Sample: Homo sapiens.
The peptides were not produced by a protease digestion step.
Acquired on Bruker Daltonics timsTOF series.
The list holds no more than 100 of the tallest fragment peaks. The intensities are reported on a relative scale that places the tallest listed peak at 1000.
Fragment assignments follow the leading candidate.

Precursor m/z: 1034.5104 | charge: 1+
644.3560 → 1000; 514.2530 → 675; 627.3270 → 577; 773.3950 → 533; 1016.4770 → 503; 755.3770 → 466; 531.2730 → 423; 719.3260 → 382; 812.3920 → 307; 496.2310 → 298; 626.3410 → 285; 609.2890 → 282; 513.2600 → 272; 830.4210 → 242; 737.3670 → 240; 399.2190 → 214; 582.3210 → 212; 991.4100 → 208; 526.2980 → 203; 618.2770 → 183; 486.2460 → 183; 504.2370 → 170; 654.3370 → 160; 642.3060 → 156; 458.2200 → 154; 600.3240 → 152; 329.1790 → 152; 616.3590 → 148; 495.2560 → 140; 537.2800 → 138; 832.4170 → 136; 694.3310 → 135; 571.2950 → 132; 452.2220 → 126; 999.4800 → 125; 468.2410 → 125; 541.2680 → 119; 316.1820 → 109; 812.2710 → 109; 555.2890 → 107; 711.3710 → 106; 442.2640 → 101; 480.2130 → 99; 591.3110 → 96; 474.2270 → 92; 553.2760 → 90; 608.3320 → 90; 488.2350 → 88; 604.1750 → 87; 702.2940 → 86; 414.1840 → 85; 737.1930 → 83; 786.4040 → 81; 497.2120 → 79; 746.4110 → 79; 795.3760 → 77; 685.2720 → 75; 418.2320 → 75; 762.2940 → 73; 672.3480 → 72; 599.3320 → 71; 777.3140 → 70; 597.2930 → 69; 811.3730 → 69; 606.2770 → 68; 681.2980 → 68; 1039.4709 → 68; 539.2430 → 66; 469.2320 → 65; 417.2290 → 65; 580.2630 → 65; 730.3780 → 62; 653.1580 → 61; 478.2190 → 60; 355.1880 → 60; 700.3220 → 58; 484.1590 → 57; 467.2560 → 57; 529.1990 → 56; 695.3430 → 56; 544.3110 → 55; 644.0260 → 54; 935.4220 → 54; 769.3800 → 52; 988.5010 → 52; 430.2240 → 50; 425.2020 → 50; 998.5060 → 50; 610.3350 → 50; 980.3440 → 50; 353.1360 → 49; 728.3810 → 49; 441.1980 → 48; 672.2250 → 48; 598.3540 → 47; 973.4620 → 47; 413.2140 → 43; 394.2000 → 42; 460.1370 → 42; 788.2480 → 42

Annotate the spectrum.
b3 316.1820; internal ITN 329.1790; b4-H2O 399.2190; b4 417.2290; internal TITN 430.2240; internal ITNL 442.2640; internal TNLE 458.2200; y4 504.2370; b5-H2O 513.2600; b5-NH3 514.2530; b5 531.2730; a6 616.3590; y5 618.2770; b6-H2O 626.3410; b6-NH3 627.3270; b6 644.3560; y6-NH3 702.2940; y6 719.3260; b7-H2O 755.3770; b7 773.3950; b8-H2O 812.3920; b8 830.4210; y7 832.4170; parent-H2O 1016.4770

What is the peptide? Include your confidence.
1. TTITNLEGW (0.99)

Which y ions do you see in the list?
y4, y5, y6 and y7.

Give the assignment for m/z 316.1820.
What appears at m/z 316.1820 is b3, namely the first 3 residues (TTI), charge 1+.

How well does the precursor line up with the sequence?
That is an error of -4.7 ppm, since the calculated m/z is 1034.5153.